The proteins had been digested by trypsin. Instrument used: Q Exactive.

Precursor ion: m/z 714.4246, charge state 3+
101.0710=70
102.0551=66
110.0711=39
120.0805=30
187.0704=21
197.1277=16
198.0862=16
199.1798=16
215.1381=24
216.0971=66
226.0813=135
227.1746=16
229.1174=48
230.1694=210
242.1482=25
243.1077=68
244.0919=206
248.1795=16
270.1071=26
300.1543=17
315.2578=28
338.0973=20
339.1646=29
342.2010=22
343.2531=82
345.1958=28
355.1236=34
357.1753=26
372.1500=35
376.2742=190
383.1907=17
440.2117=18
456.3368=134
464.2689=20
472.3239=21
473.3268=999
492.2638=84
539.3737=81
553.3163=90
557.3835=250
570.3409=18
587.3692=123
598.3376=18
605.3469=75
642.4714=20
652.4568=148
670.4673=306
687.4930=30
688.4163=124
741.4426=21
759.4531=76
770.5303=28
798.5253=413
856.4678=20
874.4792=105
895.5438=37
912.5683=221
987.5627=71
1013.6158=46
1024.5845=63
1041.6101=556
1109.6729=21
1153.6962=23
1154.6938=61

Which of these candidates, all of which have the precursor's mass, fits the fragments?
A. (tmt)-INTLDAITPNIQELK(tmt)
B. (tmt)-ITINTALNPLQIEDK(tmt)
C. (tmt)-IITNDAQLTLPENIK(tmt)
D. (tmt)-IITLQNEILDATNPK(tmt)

Chosen: D ((tmt)-IITLQNEILDATNPK(tmt)). Per candidate, the matched b and y ions number 2 for A, 3 for B, 4 for C and 15 for D.

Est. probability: 99%
Annotated peaks:
imm. Q	101.07
imm. E	102.06
int(DA)	187.07
int(IT-H2O)	197.13
int(TN-H2O)	198.09
int(IL-CO)	199.18
int(IT)	215.14
int(TN)	216.10
int(NE-H2O)	226.08
int(IL)	227.17
int(LD)	229.12
tag ion	230.17
int(LQ)	242.15
int(QN)	243.11
int(NE)	244.09
int(LDA)	300.15
a1	315.26
int(NEI-H2O)	339.16
int(ILD)	342.20
b1	343.25
int(NEI)	357.18
int(QNE)	372.15
y1	376.27
b2	456.34
y2	473.33
b3-H2O	539.37
b3	557.38
y3-NH3	570.34
y3	587.37
a4	642.47
b4-H2O	652.46
b4	670.47
y4	688.42
y5-H2O	741.44
y5	759.45
a5	770.53
b5	798.53
y6-H2O	856.47
y6	874.48
b6-NH3	895.54
b6	912.57
y7	987.56
a7	1013.62
b7-NH3	1024.58
b7	1041.61
b8	1154.69